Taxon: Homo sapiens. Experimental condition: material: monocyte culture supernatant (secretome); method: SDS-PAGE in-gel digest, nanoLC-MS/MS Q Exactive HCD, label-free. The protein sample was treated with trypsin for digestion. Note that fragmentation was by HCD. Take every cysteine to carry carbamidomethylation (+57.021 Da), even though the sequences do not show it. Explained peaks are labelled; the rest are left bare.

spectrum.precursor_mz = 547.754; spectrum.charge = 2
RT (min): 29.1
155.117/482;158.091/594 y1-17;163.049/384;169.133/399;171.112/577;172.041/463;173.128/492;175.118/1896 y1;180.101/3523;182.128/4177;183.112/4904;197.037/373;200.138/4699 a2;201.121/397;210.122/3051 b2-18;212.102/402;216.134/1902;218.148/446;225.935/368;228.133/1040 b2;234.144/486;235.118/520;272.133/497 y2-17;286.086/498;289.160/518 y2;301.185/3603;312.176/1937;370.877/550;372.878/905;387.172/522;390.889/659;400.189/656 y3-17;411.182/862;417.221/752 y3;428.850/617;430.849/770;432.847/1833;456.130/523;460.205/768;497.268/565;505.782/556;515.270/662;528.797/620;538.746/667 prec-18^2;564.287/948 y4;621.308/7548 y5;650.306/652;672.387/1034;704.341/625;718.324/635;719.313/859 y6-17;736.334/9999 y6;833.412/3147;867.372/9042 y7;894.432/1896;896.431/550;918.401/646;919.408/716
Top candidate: QVMN[Deamidated]GFQNR
Chance of being right: 0.99
PTMs: deamidation on N4
Chemical formula: C45H71N15O15S
Calculated mass: 1093.4975 Da
Bonds covered: 7 of 8
Protein: Procathepsin L (CTSL, P07711)
Protein positions: 90-98